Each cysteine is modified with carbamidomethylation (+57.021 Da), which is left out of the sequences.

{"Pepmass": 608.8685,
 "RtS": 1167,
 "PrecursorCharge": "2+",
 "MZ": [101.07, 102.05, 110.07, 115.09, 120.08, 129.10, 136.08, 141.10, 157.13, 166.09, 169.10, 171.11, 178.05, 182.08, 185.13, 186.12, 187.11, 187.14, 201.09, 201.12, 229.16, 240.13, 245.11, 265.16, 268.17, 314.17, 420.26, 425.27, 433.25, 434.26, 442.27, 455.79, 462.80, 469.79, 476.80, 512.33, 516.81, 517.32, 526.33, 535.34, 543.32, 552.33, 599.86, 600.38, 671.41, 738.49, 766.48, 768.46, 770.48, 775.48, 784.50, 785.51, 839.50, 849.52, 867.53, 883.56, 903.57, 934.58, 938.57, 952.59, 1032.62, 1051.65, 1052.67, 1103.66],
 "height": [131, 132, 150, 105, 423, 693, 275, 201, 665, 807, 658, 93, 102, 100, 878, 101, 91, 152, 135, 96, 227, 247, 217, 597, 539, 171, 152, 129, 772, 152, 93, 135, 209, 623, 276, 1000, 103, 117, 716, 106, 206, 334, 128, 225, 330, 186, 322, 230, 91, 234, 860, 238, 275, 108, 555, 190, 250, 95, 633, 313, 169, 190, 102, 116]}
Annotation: 166.09 is y1+, 265.16 is y2+, 433.25 is y4+, 775.48 is y7+, 903.57 is y8+, 1032.62 is y9+, 516.81 is y9++, 1103.66 is y10+, 552.33 is y10++, 185.13 is b2+, 314.17 is b3+, 442.27 is b4+, 543.32 is b5+, 671.41 is b6+, 784.50 is b7+, 952.59 is b9+, 476.80 is b9++, 1051.65 is b10+, 526.33 is b10++, 766.48 is b7-H2O+, 934.58 is b9-H2O+, 517.32 is b10-H2O++, 157.13 is a2+, 599.86 is precursor-H2O++, 141.10 is internal PA-CO, 169.10 is internal PA, 171.11 is internal AV, 201.09 is internal AE, 268.17 is internal PAV, 102.05 is imm. E, 120.08 is imm. F
Rank 1: IAEKTKIPAVF
Confidence: 0.99
Alternative assignments: none found
Modifications: none; Chemical formula: C58H97N13O15; Theoretical neutral mass: 1215.7227 Da; Precursor mass error: -0.2 ppm; Matched intensity: 58%; Cleavages seen: 9 of 10; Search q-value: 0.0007; Protein's organism: Bos taurus; Measured neutral mass: 1215.722 Da; Peptide ends: one end was not made by the enzyme; Stretches of unproven order: P8-A9

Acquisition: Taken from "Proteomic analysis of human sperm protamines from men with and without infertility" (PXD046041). Sampled organism(s): Homo sapiens. Sample conditions: material: sperm; extract: acid-extracted protamines, gel bands of protamine 1 and 2. enzyme=chymotrypsin. The measurements were made on Orbitrap Fusion Lumos.